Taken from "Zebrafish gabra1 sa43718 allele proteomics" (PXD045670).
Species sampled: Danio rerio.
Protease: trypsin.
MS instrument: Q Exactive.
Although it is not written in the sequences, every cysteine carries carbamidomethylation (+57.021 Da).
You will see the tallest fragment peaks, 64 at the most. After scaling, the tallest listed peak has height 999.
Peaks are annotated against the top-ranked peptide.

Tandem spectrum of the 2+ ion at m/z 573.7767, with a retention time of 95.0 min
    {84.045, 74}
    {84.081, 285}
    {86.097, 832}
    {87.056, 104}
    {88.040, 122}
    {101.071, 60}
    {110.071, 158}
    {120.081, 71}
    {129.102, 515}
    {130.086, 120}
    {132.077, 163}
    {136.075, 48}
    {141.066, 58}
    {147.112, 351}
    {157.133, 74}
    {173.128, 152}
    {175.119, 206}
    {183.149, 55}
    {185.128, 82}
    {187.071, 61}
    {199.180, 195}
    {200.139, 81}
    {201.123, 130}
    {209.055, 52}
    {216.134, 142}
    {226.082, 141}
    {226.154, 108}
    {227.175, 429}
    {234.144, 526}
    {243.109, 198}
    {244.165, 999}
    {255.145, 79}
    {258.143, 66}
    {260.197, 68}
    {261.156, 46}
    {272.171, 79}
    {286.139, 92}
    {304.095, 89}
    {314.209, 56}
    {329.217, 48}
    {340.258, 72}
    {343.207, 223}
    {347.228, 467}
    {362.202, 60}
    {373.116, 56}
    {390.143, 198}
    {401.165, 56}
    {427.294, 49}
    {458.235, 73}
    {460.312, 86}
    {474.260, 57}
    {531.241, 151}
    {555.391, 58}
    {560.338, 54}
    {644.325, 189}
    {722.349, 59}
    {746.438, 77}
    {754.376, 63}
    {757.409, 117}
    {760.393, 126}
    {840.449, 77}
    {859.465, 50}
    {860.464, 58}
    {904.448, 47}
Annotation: y1 +K 147.112 | y2 +P 244.165 | y5 +GDD 531.241 | y6 +I 644.325 | y7 +I 757.409 | y8 +M[+15.9949] 904.448 | b2 +NQ 243.109 | b3 +M[+15.9949] 390.143 | y1-H2O 129.102 | y1-NH3 130.086 | y2-H2O 226.154 | y8-CH4SO 840.449 | b2-NH3 226.082 | b3-NH3 373.116 | a1 87.056 | internal-IGD 286.139 | internal-IGDD 401.165 | imm(Q-NH3) 84.045 | imm(K-NH3) 84.081 | imm(L/I) 86.097 | imm(D) 88.040 | imm(Q) 101.071
Putative peptide: NQM[+15.9949]IIGDDPK, probability 0.80 or NQM[+15.9949]LLGDDPK, probability 0.20
Measured neutral mass: 1145.539 Da